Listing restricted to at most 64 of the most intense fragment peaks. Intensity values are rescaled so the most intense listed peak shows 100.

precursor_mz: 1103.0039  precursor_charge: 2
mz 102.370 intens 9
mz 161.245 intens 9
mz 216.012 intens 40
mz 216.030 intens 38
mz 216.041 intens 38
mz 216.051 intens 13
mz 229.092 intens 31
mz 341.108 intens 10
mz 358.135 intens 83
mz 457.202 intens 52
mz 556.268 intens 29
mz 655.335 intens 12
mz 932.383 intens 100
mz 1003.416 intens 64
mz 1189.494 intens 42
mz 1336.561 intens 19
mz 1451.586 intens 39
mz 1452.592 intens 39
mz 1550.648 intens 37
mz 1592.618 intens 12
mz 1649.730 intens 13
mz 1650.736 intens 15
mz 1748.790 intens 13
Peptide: NNEVVVVDFWAPWC(+57.02)GPC(+57.02)R
Estimated probability: 99%
Competing matches: none found
Modifications: carbamidomethylation on C14 and carbamidomethylation on C17; Elemental formula: C99H141N27O27S2; Mass error: +0.0 ppm; Share of listed intensity explained: 79%; Bond coverage: 10 of 17; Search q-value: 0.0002; Source protein: Thioredoxin (trx, B9L6C3)
What each peak is: b2 = 229.092, b3-NH3 = 341.108, b3 = 358.135, b4 = 457.202, b5 = 556.268, b6 = 655.335, y7 = 932.383, y8 = 1003.416, y9 = 1189.494, y10 = 1336.561, y11 = 1451.586, y11 iso1 = 1452.592, y12 = 1550.648, y13 = 1649.730, y13 iso1 = 1650.736, y14 = 1748.790

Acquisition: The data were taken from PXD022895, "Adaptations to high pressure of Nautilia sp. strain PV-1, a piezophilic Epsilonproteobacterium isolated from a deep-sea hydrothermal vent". Material from Nautilia sp. PV-1 was analysed. Peptides were generated by digestion with trypsin. Instrument used: Q Exactive HF.